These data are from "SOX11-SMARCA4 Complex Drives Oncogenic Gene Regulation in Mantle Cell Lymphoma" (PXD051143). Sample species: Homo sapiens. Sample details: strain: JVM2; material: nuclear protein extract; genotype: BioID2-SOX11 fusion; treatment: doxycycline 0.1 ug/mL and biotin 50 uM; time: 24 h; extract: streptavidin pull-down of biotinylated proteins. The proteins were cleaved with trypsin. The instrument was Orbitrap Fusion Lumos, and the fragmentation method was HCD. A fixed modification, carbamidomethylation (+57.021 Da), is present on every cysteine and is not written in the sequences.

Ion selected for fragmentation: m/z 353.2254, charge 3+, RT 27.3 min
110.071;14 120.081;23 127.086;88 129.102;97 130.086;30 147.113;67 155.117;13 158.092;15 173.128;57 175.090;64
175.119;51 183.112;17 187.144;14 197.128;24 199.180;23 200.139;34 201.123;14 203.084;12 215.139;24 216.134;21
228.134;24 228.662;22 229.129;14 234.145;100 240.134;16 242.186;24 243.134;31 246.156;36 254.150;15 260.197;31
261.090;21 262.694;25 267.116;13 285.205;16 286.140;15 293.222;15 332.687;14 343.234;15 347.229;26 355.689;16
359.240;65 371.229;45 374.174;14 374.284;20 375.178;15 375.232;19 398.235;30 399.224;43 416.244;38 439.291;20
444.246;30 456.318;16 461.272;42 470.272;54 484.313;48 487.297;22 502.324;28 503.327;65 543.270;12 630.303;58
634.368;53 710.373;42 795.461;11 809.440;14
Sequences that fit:
1. LKELINISK: 99%
Modifications: none
Molecular formula: C48H88N12O14
Monoisotopic mass: 1056.6543 Da
Cleavages seen: 7 of 8
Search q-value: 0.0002
Precursor neutral mass: 1056.654 Da
Annotated peaks: y(1) (147.113), y(2) (234.145), y(3) (347.229), y(4) (461.272), b(2) (242.186), b(3) (371.229), b(4) (484.313), y(1)-H2O (129.102), y(1)-NH3 (130.086), y(2)-H2O (216.134), y(4)-NH3 (444.246), a(3) (343.234), a(4) (456.318)